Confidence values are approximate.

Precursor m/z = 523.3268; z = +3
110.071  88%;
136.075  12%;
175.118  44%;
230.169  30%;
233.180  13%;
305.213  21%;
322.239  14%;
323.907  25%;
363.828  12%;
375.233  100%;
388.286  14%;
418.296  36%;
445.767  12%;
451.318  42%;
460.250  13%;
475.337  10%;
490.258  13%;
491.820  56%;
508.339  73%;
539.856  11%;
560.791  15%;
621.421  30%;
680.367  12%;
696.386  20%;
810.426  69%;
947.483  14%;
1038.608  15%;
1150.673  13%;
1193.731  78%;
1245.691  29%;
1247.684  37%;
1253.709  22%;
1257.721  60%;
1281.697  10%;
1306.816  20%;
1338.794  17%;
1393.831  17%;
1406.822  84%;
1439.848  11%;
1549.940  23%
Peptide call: (+304.21)-IK(+304.21)VEDLSR, probability 98%
PTMs: a TMTpro tag on the N-terminus and a TMTpro tag on K2 | Chemical formula: C57[13C]14H124N14[15N]4O20 | Precursor error: -0.3 ppm | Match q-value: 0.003 | From protein: rRNA methyltransferase 3, mitochondrial (Mrm3, Q5ND52) | Residues: 406-413 | Order not shown by the fragments: K2-V3
Assignments: y1+ 175.118, y3+ 375.233, y4+ 490.258, y7+ 1150.673, b1+ 418.296, b3++ 475.337, b4++ 539.856, b5+ 1193.731, b6+ 1306.816, whole tag 305.213

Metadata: The sample was prepared from Mus musculus. The sample: strain: C57BL/6J; genotype: wild type; mixed in run: ages 6, 15, 24 and 30 months. Proteins were digested with trypsin. Spectrometer: Orbitrap Fusion Lumos.